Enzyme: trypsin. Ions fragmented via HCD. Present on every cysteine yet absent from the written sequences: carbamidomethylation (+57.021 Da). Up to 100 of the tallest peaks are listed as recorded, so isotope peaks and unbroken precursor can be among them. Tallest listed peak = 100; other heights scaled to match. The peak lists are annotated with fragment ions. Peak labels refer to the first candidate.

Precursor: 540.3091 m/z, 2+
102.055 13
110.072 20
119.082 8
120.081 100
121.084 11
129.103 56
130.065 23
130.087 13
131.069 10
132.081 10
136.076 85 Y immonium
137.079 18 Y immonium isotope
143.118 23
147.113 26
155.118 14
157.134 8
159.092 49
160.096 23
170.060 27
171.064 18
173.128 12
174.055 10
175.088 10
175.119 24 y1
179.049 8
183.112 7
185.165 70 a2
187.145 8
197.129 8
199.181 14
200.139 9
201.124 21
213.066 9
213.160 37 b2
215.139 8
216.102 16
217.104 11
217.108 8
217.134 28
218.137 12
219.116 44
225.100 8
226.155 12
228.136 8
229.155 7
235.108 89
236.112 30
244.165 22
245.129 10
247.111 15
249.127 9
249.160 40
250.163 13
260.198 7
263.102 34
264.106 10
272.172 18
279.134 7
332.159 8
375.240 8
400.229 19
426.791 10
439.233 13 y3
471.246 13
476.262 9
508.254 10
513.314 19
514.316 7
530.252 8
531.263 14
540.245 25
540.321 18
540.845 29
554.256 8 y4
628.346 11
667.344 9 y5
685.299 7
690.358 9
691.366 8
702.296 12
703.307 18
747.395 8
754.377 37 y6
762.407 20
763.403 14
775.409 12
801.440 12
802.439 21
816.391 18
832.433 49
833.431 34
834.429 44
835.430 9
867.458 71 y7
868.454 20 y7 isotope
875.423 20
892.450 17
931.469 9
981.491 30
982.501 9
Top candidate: VILSIDTYR
ID confidence: very strong, 99%
Modifications: none; Molecular formula: C49H82N12O15; Theoretical neutral mass: 1078.6023 Da; Precursor mass error: +1.3 ppm; Matched intensity: 20%; Bond coverage: 6 of 8; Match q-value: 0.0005; Order not fixed by the main ion series: V1-I2, T7-Y8